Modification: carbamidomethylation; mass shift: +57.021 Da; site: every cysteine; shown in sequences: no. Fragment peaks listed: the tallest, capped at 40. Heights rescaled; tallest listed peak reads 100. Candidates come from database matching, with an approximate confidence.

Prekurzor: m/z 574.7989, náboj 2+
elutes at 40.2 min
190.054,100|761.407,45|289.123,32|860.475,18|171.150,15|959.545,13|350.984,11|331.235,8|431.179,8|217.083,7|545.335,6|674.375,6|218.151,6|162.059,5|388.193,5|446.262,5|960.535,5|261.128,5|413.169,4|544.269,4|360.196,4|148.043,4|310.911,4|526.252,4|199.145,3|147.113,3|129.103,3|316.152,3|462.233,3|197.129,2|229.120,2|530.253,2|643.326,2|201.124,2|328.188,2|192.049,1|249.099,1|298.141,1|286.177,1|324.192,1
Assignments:
m/z 129.103: y1-H2O
m/z 147.113: y1
m/z 162.059: a1
m/z 171.150: VV-CO internal
m/z 190.054: b1
m/z 199.145: VV internal
m/z 201.124: y2-NH3
m/z 217.083: SE internal
m/z 218.151: y2
m/z 229.120: EV internal
m/z 261.128: a2
m/z 286.177: VVS internal
m/z 289.123: b2
m/z 298.141: VSE-H2O internal
m/z 316.152: VSE internal
m/z 324.192: b3-CH4SO
m/z 328.188: VDI internal
m/z 331.235: y3
m/z 360.196: a3
m/z 388.193: b3
m/z 431.179: SEVD internal
m/z 446.262: y4
m/z 545.335: y5
m/z 674.375: y6
m/z 761.407: y7
m/z 860.475: y8
m/z 959.545: y9
Top hit: (+42.01)-M(+15.99)VVSEVDIAK - high
Mods: acetylation on the N-terminus and oxidation on M1; Molecular formula: C49H85N11O18S; Monoisotopic mass: 1147.5795 Da; Mass error: +3.3 ppm; Bonds covered: 9 of 9; Source protein: Interferon-induced GTP-binding protein Mx1 (MX1, P20591); Protein's organism: Homo sapiens; Observed mass: 1147.583 Da; Order taken from the database: none

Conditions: Organism of origin: Homo sapiens. Cleavage enzyme: trypsin. The peptide ions were fragmented by HCD.